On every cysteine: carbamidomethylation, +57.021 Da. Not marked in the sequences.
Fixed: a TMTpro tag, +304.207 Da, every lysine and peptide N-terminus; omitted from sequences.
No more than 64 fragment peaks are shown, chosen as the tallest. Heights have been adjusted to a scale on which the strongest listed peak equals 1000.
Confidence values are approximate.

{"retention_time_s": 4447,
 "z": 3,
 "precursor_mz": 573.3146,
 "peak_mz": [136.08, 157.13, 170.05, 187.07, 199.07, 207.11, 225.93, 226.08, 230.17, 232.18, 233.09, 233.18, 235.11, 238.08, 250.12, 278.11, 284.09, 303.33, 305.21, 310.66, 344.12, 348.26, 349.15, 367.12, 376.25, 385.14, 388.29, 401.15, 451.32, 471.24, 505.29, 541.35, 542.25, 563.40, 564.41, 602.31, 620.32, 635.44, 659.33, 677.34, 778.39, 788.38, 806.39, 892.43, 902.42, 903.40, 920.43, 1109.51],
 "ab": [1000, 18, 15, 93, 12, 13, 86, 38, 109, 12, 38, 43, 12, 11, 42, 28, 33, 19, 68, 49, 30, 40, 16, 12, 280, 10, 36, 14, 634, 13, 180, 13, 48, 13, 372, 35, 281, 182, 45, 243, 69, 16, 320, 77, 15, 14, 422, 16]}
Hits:
1. AEDGENYAIK - 0.99
PTMs: only the fixed ones
Molecular formula: C63[13C]14H122N14[15N]4O25
Calculated monoisotopic mass: 1716.9180 Da
Precursor error: +2.3 ppm
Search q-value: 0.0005
Precursor neutral mass: 1716.922 Da
Stretches of unproven order: none
Identified fragments: 451.32 y1; 564.41 y2; 635.44 y3; 376.25 b1; 505.29 b2; 620.32 b3; 677.34 b4; 806.39 b5; 920.43 b6; 602.31 b3-H2O; 659.33 b4-H2O; 788.38 b5-H2O; 902.42 b6-H2O; 903.40 b6-NH3; 348.26 a1; 778.39 a5; 892.43 a6; 187.07 GE internal; 207.11 YA-CO internal; 235.11 YA internal; 250.12 NY-CO internal; 278.11 NY internal; 349.15 NYA internal; 136.08 imm(Y); 305.21 cleaved tag

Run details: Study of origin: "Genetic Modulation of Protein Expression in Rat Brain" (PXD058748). This sample is of Rattus norvegicus origin. The sample: material: whole brain. enzyme=trypsin. The instrument in this experiment was Orbitrap Fusion; ions were fragmented by HCD.